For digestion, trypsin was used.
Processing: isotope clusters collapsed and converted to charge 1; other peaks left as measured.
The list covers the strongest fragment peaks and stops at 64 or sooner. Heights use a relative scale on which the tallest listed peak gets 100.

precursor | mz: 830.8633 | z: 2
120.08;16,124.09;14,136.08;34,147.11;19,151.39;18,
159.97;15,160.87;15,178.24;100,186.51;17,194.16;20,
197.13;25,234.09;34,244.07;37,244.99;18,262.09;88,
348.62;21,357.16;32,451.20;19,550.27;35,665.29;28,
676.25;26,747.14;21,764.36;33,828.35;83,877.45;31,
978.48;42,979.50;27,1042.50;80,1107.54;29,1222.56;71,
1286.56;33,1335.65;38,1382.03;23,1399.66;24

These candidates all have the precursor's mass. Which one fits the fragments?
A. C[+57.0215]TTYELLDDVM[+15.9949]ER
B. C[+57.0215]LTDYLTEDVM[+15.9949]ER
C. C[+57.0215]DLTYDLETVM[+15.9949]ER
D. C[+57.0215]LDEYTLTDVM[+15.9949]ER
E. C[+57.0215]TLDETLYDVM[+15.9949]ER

Option E, C[+57.0215]TLDETLYDVM[+15.9949]ER. The b and y ion matches total 5 for A, 4 for B, 2 for C, 3 for D and 8 for E.

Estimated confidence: 0.99
Fragment assignments:
- 262.09: b2
- 828.35: y6
- 1042.50: y8
- 1222.56: y10-CH4SO
- 1335.65: y11-CH4SO
- 244.07: b2-H2O
- 550.27: y4
- 234.09: a2
- 136.08: Y immonium
- 1286.56: y10
- 357.16: b3-H2O
- 1107.54: y9-CH4SO
- 665.29: y5
- 1399.66: y11
- 451.20: y3